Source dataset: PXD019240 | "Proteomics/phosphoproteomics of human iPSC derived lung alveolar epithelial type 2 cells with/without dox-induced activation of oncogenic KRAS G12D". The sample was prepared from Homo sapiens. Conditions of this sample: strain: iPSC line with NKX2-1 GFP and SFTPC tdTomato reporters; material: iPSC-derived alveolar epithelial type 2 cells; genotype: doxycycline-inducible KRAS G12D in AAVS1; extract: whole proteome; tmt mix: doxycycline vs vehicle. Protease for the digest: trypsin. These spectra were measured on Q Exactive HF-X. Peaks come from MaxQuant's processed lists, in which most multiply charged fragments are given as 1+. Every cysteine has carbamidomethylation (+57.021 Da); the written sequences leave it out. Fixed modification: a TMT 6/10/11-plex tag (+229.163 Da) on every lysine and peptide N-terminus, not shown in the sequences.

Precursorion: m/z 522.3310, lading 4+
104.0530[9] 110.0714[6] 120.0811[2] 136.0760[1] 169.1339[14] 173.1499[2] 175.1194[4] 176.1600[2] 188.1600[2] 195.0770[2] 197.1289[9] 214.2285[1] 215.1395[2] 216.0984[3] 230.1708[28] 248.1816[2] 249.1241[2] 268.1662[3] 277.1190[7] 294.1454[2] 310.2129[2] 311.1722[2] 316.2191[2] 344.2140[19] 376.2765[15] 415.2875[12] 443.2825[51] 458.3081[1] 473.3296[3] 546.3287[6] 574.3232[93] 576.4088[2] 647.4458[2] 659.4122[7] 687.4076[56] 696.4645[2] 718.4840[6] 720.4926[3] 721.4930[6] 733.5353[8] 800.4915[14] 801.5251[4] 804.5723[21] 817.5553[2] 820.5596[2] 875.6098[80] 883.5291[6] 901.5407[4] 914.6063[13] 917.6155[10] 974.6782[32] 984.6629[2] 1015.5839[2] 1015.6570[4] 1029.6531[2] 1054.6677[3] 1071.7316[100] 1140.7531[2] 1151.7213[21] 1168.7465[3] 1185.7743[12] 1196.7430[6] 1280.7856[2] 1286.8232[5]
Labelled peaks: 376.2765 y1, 733.5353 y2, 804.5723 y3, 875.6098 y4, 974.6782 y5, 1071.7316 y6, 1185.7743 y7, 1286.8232 y8, 344.2140 b1, 443.2825 b2, 574.3232 b3, 687.4076 b4, 800.4915 b5, 901.5407 b6, 1015.5839 b7, 1168.7465 y7-NH3, 883.5291 b6-H2O, 316.2191 a1, 415.2875 a2, 546.3287 a3, 659.4122 a4, 169.1339 internal-PV-CO, 197.1289 internal-PV, 215.1395 internal-LT, 216.0984 internal-TN, 268.1662 internal-PVA, 311.1722 internal-NPV, 696.4645 internal-PVAAK, 104.0530 immonium M, 230.1708 cleaved tag
Candidate: NVMILTNPVAAKK (0.99)
Calculated monoisotopic mass: 2085.2953 Da | Precursor error: -0.2 ppm | Matched intensity: 82% | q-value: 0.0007 | Protein: Testin (TES, Q9UGI8) | Location: 90-102 | Species: Homo sapiens